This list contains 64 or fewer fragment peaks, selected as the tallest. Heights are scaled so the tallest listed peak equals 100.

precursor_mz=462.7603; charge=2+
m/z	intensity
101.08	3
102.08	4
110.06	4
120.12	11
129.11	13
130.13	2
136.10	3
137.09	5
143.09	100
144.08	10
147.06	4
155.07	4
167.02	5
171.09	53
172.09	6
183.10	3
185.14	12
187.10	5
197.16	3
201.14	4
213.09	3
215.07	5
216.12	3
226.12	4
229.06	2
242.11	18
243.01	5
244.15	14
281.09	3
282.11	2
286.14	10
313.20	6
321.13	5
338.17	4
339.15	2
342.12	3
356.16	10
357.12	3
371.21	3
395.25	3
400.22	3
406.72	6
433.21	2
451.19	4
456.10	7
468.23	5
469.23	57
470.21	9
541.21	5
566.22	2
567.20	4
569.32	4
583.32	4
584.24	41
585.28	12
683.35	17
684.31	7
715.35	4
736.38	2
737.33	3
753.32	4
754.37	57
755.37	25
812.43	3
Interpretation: AVAVDLGNR(+10.01)
Match confidence: 0.99
Modified residues: a heavy SILAC label on R9 | Calculated mass: 923.5064 Da | Share of listed intensity explained: 70% | Cleavages seen: 6 of 8 | Protein match: Polyribonucleotide nucleotidyltransferase 1, mitochondrial (PNPT1, Q8TCS8) | Location: 46-54 | Neutral mass: 923.506 Da
Assignments: 185.14 is y1 | 356.16 is y3 | 469.23 is y4 | 584.24 is y5 | 683.35 is y6 | 754.37 is y7 | 171.09 is b2 | 242.11 is b3 | 569.32 is b6 | 281.09 is y2-H2O | 338.17 is y3-H2O | 451.19 is y4-H2O | 566.22 is y5-H2O | 567.20 is y5-NH3 | 736.38 is y7-H2O | 737.33 is y7-NH3 | 143.09 is a2 | 313.20 is a4 | 357.12 is y3 isotope | 470.21 is y4 isotope | 585.28 is y5 isotope | 684.31 is y6 isotope | 755.37 is y7 isotope

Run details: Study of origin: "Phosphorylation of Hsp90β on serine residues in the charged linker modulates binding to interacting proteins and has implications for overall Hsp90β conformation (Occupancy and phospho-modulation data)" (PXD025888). The sample was sourced from Homo sapiens. The data come from Orbitrap Fusion. Expect fragment mass errors of up to 0.5 m/z.